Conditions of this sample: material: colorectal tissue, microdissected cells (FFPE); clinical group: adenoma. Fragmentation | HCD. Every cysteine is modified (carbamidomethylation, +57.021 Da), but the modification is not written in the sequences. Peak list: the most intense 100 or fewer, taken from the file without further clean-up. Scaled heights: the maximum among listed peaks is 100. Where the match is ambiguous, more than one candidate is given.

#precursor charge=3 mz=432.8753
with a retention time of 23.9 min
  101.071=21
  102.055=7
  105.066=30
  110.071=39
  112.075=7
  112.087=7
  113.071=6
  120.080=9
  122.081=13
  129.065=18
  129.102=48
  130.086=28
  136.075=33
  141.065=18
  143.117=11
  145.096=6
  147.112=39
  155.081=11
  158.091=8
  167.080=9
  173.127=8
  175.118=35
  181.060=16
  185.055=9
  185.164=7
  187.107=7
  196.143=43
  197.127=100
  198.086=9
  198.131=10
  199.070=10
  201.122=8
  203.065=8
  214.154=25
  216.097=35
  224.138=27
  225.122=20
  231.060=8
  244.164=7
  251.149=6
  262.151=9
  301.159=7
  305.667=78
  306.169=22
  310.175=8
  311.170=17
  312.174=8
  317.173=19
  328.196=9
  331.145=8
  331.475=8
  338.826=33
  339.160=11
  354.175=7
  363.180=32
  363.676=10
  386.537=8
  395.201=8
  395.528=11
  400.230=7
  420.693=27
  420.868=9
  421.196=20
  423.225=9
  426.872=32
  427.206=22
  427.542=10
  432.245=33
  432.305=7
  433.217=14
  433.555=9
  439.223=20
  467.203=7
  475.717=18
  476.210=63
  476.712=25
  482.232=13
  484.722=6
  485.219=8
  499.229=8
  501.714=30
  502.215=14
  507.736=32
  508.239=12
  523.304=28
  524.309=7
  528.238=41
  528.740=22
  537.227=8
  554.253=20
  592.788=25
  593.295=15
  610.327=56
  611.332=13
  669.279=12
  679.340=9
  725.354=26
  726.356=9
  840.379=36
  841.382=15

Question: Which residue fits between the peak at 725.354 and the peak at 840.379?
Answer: The observed gap, 115.025, agrees with the residue mass of aspartate (D), 115.027.

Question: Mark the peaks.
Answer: 147.112 (y1 +K) | 310.175 (y2 +Y) | 262.151 (y4++ +GR) | 610.327 (y5 +S) | 305.667 (y5++) | 725.354 (y6 +D) | 363.180 (y6++) | 840.379 (y7 +D) | 420.693 (y7++) | 484.722 (y8++ +Q) | 528.238 (y9++ +S) | 129.102 (y1-H2O) | 130.086 (y1-NH3) | 354.175 (y6-H2O++) | 475.717 (y8-H2O++) | 476.210 (y8-NH3++) | 224.138 (b2-H2O) | 225.122 (b2-NH3) | 311.170 (b3-H2O) | 439.223 (b4-H2O) | 554.253 (b5-H2O) | 669.279 (b6-H2O) | 485.219 (b9-H2O++) | 101.071 (a1) | 214.154 (a2) | 426.872 (precursor-H2O+++) | 173.127 (int(LS-CO)) | 185.055 (int(DS-H2O)) | 198.086 (int(SQ-H2O)) | 201.122 (int(LS)) | 203.065 (int(DS)) | 216.097 (int(SQ)) | 231.060 (int(DD)) | 301.159 (int(SGR)) | 112.087 (R-NH3 immonium) | 136.075 (Y immonium) | 306.169 (y5++ isotope) | 312.174 (b3-H2O isotope) | 421.196 (y7++ isotope) | 427.206 (precursor-H2O+++ isotope) | 427.542 (precursor-H2O+++ 2nd isotope) | 476.712 (y8-NH3++ isotope) | 528.740 (y9++ isotope) | 611.332 (y5 isotope) | 726.356 (y6 isotope) | 841.382 (y7 isotope)

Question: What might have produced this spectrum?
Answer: QLSQDDSGRYK [99%]

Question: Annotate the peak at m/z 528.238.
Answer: m/z 528.238, ion y9++, the last 9 residues (SQDDSGRYK), charge 2+.